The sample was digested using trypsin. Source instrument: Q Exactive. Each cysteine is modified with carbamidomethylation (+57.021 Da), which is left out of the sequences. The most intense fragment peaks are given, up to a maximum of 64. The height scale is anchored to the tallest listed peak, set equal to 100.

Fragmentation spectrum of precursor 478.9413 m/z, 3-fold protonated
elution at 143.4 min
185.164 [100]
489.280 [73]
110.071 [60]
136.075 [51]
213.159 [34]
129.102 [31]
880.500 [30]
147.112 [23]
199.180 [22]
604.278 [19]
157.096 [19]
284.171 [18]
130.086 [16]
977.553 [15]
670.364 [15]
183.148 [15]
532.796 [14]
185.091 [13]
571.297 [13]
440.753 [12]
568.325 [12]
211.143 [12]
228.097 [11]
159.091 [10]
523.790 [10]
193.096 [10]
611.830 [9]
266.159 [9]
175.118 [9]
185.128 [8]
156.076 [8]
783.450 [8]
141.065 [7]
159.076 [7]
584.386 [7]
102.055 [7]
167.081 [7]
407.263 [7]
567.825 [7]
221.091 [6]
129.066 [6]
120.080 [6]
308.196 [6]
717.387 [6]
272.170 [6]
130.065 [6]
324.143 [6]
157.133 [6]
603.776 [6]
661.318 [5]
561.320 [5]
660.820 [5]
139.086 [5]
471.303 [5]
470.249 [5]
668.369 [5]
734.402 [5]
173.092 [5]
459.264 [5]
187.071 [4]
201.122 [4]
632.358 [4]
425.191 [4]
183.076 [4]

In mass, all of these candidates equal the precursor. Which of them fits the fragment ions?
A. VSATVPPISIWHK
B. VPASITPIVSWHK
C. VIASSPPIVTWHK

C, peptide VIASSPPIVTWHK. In terms of matched b and y ions, the counts are 10 for A, 4 for B and 14 for C.

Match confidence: 99%
Annotation: 110.071 immonium H, 129.102 y1-H2O+, 130.086 y1-NH3+, 141.065 internal AS-H2O, 147.112 y1+, 157.096 internal SP-CO, 157.133 internal IA-CO, 159.076 internal AS, 159.091 immonium W, 167.081 internal SP-H2O, 183.148 internal PI-CO, 185.091 internal SP, 185.128 internal IA, 185.164 a2+, 201.122 internal VT, 211.143 internal PI, 213.159 b2+, 266.159 y2-H2O+, 284.171 y2+, 308.196 internal PPI, 324.143 internal WH, 407.263 internal PPIV, 425.191 internal TWH, 440.753 y7++, 470.249 y3+, 489.280 y8++, 523.790 y9-H2O++, 532.796 y9++, 571.297 y4+, 611.830 y11++, 668.369 y12++, 670.364 y5+, 783.450 y6+, 880.500 y7+, 977.553 y8+